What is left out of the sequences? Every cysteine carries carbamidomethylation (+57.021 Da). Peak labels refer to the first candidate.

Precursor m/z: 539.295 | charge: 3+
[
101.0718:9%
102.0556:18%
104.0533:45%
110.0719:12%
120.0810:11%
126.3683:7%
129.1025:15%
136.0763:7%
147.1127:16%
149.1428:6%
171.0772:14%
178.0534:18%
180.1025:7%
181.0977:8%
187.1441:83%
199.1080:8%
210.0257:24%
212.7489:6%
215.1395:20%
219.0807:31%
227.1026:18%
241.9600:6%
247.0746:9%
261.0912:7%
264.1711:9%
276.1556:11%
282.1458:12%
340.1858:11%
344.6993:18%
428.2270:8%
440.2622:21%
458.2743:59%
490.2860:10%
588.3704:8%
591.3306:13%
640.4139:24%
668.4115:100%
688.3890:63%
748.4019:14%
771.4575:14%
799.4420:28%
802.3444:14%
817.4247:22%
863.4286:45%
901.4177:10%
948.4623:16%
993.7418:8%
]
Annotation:
147.1127 → y1
276.1556 → y2
490.2860 → y4
591.3306 → y5
688.3890 → y6
344.6993 → y6++
817.4247 → y7
948.4623 → y8
458.2743 → b4
668.4115 → b6
799.4420 → b7
129.1025 → y1-H2O
440.2622 → b4-H2O
640.4139 → a6
771.4575 → a7
181.0977 → internal PT-H2O
187.1441 → internal IT-CO
199.1080 → internal PT
215.1395 → internal IT
227.1026 → internal EP
261.0912 → internal ME
102.0556 → immonium E
104.0533 → immonium M
Possible identities:
1) RITSPLMEPTTIEK (99%)
Calculated mass: 1614.8651 Da
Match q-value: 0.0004
Measured neutral mass: 1614.863 Da

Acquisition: Proteins were proteolysed with trypsin. Run on Q Exactive, fragmented with HCD.